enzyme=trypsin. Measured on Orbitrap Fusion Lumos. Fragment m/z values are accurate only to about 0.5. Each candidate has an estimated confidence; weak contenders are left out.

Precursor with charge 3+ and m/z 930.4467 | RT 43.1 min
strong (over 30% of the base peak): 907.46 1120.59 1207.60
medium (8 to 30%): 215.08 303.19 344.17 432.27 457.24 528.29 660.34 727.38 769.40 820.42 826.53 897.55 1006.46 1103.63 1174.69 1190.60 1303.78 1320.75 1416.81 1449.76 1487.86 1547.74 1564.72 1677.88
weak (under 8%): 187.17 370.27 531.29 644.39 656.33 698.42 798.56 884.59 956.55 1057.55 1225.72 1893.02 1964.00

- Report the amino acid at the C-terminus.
  R (arginine).

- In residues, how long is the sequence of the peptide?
  It has 25 residues.

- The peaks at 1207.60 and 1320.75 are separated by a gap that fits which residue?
  They sit 113.15 apart, and that matches leucine or isoleucine (L/I) (residue mass 113.08).

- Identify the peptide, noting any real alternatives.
  DVEIAQAVASQIDELSNVSC[Carbamidomethyl]EVEQR
Match probability: 0.99

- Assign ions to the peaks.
  187.17 a2, 215.08 b2, 303.19 y2, 344.17 b3, 432.27 y3, 457.24 b4, 528.29 b5, 531.29 y4, 656.33 b6, 660.34 y5, 727.38 b7, 798.56 a8, 820.42 y6, 826.53 b8, 897.55 b9, 907.46 y7, 956.55 a10, 1006.46 y8, 1120.59 y9, 1190.60 y10-NH3, 1207.60 y10, 1225.72 b12, 1320.75 y11, 1449.76 y12, 1547.74 y13-NH3, 1564.72 y13, 1677.88 y14, 1893.02 y16, 1964.00 y17